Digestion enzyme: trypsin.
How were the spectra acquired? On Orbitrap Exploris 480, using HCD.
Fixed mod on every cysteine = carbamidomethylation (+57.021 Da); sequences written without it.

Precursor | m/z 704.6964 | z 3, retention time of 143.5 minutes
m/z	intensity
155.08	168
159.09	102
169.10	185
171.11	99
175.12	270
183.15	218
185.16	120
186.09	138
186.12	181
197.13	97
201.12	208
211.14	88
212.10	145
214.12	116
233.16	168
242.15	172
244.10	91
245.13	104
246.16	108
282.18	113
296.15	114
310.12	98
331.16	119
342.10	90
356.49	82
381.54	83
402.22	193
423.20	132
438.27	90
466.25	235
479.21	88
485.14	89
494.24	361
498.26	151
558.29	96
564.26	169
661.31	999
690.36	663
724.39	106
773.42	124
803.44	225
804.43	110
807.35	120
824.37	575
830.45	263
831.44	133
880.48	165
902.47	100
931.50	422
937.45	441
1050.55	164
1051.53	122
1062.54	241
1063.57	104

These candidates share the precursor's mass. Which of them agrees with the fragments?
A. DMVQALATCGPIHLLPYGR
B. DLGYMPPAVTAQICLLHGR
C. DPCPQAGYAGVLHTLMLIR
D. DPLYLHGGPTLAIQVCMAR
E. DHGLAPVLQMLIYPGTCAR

Answer: E
Count of matched b and y ions: 1 for A, 1 for B, 1 for C, 3 for D and 19 for E.

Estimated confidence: 0.99
Fragment annotation:
- 155.08: internal-PG
- 169.10: internal-AP
- 171.11: internal-GL
- 175.12: y1
- 197.13: internal-PV
- 212.10: b4²⁺
- 242.15: internal-LQ
- 245.13: internal-ML
- 246.16: y2
- 282.18: internal-LAP
- 296.15: b6²⁺
- 310.12: b3
- 331.16: y6²⁺
- 402.22: b8²⁺
- 423.20: b4
- 438.27: internal-PVLQ
- 466.25: b9²⁺
- 494.24: b5
- 564.26: y5
- 661.31: y6
- 690.36: b7
- 803.44: b8
- 807.35: y7-NH3
- 824.37: y7
- 931.50: b9
- 937.45: y8
- 1050.55: y9
- 1062.54: b10